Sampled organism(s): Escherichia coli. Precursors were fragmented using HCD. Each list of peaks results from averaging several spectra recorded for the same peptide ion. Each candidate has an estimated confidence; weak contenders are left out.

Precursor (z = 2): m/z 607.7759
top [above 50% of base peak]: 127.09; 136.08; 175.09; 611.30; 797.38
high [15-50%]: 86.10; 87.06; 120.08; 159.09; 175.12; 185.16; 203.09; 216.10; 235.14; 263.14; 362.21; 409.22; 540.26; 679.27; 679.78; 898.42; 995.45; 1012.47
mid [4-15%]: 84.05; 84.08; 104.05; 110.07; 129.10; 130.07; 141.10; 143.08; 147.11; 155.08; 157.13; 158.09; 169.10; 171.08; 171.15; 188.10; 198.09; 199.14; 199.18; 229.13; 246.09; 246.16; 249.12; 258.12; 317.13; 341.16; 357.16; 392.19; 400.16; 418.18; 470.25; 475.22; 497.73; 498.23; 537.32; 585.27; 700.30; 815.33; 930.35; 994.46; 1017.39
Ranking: {"AMNTWAMYAR": 0.99}
Monoisotopic mass: 1213.5372 Da; Share of listed intensity explained: 58%; Bonds covered: 8 of 9; Source protein: Alpha-galactosidase (melA, P06720)
Peak assignments:
- 611.30: y5
- 175.09: a2
- 797.38: y6
- 136.08: imm(Y)
- 175.12: y1
- 159.09: imm(W)
- 1012.47: y8
- 540.26: y4
- 203.09: b2
- 898.42: y7
- 216.10: int. NT
- 409.22: y3
- 87.06: imm(N)
- 995.45: y8-NH3
- 188.10: int. NT-CO
- 104.05: imm(M)
- 246.16: y2
- 198.09: int. NT-H2O
- 392.19: y3-NH3
- 317.13: b3
- 498.23: y8-H2O++ M+1
- 994.46: y8-H2O
- 246.09: int. MN
- 497.73: y8-H2O++
- 229.13: y2-NH3
- 158.09: y1-NH3
- 418.18: b4
- 400.16: b4-H2O
- 258.12: int. WA